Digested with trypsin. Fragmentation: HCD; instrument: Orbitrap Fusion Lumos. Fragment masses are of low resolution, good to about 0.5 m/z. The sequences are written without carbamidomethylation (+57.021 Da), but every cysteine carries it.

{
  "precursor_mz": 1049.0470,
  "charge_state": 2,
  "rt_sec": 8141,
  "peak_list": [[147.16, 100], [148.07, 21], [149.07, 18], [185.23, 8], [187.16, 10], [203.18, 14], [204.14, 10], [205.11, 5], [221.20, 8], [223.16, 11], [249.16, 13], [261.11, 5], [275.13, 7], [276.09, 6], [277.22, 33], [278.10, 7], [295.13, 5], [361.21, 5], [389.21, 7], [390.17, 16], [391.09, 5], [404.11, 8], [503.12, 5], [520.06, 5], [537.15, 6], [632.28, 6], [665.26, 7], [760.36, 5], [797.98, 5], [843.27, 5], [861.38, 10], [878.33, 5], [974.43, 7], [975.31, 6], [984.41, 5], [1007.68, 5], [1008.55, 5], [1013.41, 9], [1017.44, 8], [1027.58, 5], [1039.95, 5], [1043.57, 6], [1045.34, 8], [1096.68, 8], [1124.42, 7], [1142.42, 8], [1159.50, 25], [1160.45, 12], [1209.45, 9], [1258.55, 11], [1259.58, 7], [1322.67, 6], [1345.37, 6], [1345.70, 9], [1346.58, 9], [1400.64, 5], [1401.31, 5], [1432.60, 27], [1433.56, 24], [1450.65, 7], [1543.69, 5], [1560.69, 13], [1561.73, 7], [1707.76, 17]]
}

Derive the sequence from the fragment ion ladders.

Given a precursor m/z of 1049.0470 and a charge of 2+, the neutral mass equals 2096.079 Da.

For the y series, read from the C-terminus and start from water plus a proton (19.018):
y1 147.16: +128.14 = K/Q
y ion 275.13: +127.97 = a mass that would fit K/Q, or A + G
y ion 404.11: +128.98 = E
y ion 503.12: +99.01 = V
y ion 632.28: +129.16 = E
y ion 760.36: +128.08 = K/Q
y ion 861.38: +101.02 = T
y ion 974.43: +113.05 = L/I
y ion 1045.34: +70.91 = A
y ion 1159.50: +114.16 = N
y ion 1258.55: +99.05 = V
y ion 1345.70: +87.15 = S
y ion 1432.60: +86.90 = S
y ion 1560.69: +128.09 = K/Q
y ion 1707.76: +147.07 = F
Final y -> MH+: 389.33 = a gap, not read here

b series, read from the N-terminus, starting from a proton (1.007):
b2 277.22: +276.21 = a mass that would fit E + F, or E + M(+15.99), or L/I + Y
b3 390.17: +112.95 = L/I
b4 537.15: +146.98 = F
b5 665.26: +128.11 = K/Q

That gives <gap 276.21>LF(K/Q)SSVNALT(K/Q)EVE<gap 127.97>(K/Q); these steps do not settle the rest. Any L could be I.

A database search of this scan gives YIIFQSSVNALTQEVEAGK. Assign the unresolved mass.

- YI: calculated 276.147, observed 276.21
- AG: calculated 128.059, observed 127.97
Peptide mass: 2096.079 Da (calculated).

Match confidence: 99%
Peak assignments:
147.16	y1
249.16	a2
275.13	y3
277.22	b2
390.17	b3
391.09	b3 iso1
404.11	y4
503.12	y5
537.15	b4
632.28	y6
665.26	b5
760.36	y7
843.27	y8-H2O
861.38	y8
974.43	y9
975.31	y9 iso1
1027.58	y10-H2O
1039.95	precursor-H2O++
1045.34	y10
1142.42	y11-NH3
1159.50	y11
1160.45	y11 iso1
1258.55	y12
1259.58	y12 iso1
1345.70	y13
1346.58	y13 iso1
1432.60	y14
1433.56	y14 iso1
1543.69	y15-NH3
1560.69	y15
1561.73	y15 iso1
1707.76	y16